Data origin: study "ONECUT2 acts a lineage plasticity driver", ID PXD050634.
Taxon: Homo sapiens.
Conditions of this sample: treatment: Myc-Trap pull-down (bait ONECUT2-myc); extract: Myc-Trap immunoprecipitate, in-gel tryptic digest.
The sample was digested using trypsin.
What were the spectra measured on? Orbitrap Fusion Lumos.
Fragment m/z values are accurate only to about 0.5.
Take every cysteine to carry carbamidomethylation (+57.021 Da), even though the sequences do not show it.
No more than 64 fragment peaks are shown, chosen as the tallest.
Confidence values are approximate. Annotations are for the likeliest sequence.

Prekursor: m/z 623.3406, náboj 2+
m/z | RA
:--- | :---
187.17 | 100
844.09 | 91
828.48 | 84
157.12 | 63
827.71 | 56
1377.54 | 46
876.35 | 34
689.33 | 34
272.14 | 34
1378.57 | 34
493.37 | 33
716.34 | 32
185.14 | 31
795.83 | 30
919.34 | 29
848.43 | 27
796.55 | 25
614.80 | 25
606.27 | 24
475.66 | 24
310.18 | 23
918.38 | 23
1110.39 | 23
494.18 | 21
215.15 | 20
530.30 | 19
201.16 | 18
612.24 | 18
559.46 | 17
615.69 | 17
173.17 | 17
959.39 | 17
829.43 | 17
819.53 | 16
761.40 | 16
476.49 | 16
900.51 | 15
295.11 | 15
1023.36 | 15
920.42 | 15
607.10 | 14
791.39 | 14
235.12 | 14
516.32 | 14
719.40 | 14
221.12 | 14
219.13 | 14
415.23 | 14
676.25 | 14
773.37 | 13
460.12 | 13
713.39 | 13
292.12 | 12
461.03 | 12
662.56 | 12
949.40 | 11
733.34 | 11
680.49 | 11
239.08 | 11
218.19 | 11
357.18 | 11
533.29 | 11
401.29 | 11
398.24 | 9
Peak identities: 157.12 y1-H2O | 415.23 y7 2+ or b7 2+ | 530.30 b4 or y4 | 716.34 y6 or b6
Best hit: RMELADLNKR 40%